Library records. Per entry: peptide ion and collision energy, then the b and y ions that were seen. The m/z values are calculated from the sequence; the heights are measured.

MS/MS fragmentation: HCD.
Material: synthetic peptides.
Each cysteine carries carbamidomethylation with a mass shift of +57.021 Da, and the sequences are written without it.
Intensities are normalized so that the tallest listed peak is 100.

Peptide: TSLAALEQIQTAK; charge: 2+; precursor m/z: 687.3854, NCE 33
147.113	75	y1
189.087	30	b2
218.150	29	y2
302.171	33	b3
319.198	19	y3
373.208	13	b4
447.256	22	y4
557.329	40	b6
560.340	17	y5
688.399	15	y6
817.441	56	y7
930.525	68	y8
1001.563	100	y9
1072.600	62	y10

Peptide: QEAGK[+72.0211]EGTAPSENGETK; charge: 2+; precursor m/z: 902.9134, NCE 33
147.113	51	y1
258.108	27	b2
386.167	22	b4
434.225	15	y4
548.267	31	y5
861.395	100	y8
873.395	22	b8
932.432	25	y9
1090.501	33	y11
1219.544	32	y12

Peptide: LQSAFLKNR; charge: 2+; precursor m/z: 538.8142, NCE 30
175.119	11	y1
242.150	30	b2
289.162	5	y2
329.182	8	b3
339.208	4	y5++
374.727	4	y6++
400.219	2	b4
417.257	10	y3
418.243	16	y7++
482.272	14	y8++
530.341	10	y4
677.409	20	y5
748.446	16	y6
835.478	100	y7
963.537	3	y8